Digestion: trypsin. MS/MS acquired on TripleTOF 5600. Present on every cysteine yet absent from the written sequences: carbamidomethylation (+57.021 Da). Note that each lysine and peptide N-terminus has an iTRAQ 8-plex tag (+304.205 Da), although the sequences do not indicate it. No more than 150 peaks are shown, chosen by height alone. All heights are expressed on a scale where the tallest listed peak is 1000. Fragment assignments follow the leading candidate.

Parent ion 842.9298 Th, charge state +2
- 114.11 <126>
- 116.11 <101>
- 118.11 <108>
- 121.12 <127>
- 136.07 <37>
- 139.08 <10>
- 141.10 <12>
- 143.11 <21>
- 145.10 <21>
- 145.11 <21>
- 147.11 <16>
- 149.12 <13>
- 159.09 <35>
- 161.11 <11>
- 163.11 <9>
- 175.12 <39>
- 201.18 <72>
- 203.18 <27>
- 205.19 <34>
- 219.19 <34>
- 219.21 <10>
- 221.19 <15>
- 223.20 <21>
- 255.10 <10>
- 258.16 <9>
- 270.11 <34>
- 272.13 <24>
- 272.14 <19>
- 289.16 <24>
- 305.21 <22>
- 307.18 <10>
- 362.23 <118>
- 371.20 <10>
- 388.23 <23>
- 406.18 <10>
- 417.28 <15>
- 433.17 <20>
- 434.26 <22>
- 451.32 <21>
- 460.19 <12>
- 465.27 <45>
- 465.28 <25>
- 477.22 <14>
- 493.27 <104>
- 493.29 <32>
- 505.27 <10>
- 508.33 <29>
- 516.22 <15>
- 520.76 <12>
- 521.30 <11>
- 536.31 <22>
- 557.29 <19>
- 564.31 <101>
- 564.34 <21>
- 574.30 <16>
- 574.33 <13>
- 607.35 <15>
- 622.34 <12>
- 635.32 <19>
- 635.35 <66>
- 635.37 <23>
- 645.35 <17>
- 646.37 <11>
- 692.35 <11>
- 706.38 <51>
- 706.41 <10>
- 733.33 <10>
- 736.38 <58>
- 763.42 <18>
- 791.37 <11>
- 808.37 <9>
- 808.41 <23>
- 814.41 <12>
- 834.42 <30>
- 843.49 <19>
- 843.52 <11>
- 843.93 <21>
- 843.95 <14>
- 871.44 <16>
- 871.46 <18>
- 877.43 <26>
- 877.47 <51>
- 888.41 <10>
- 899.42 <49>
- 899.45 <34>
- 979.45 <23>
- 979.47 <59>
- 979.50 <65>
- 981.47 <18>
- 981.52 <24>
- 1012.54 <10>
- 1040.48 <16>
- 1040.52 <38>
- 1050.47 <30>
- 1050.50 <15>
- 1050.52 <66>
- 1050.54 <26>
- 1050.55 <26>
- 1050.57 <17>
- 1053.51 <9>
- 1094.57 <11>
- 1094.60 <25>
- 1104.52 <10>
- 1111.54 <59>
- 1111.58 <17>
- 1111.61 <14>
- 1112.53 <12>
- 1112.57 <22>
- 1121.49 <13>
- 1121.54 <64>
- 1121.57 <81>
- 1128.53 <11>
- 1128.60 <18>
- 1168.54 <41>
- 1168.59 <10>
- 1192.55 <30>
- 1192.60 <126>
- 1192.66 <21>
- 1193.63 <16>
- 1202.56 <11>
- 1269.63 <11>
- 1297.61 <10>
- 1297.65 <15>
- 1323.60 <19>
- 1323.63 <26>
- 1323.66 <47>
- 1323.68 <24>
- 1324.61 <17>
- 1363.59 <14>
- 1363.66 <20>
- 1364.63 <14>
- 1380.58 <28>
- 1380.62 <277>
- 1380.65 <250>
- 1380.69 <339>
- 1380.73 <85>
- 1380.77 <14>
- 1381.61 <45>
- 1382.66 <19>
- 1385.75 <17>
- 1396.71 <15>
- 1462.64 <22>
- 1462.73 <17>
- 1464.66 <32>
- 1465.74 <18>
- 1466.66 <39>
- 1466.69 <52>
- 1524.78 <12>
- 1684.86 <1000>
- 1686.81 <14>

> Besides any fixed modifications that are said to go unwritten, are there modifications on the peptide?
No modification to report.

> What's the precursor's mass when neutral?
1683.845 Da = 2 × (m/z − 1.00728).

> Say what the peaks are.
* 175.12 = y1 +R
* 289.16 = y2 +N
* 388.23 = y3 +V
* 574.30 = y4 +W
* 645.35 = y5 +A
* 808.41 = y6 +Y
* 979.47 = y8 +GN
* 1050.50 = y9 +A
* 1121.54 = y10 +A
* 1192.60 = y11 +A
* 1323.63 = y12 +M
* 362.23 = b1 +G
* 493.27 = b2 +M
* 564.31 = b3 +A
* 635.35 = b4 +A
* 706.38 = b5 +A
* 763.42 = b6 +G
* 877.43 = b7 +N
* 1040.52 = b8 +Y
* 1111.54 = b9 +A
* 1297.65 = b10 +W
* 1396.71 = b11 +V
* 272.13 = y2-NH3
* 371.20 = y3-NH3
* 557.29 = y4-NH3
* 791.37 = y6-NH3
* 1104.52 = y10-NH3
* 465.28 = a2
* 536.31 = a3
* 607.35 = a4
* 1269.63 = a10
* 834.42 = prec-NH3 2+
* 1684.86 = prec
* 136.07 = Imm-Y
* 159.09 = Imm-W
* 305.21 = tag ion
* 114.11 = reporter
* 116.11 = reporter
* 118.11 = reporter
* 121.12 = reporter

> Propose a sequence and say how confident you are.
GMAAAGNYAWVNR
Confidence in the match: 99%
Next best: none

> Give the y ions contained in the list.
y1, y2, y3, y4, y5, y6, y8, y9, y10, y11 and y12.

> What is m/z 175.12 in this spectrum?
The signal at m/z 175.12 corresponds to y1, namely the last residue (R), charge 1+.

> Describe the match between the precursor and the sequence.
Taking 842.9302 as the calculated m/z, the error equals -0.5 ppm.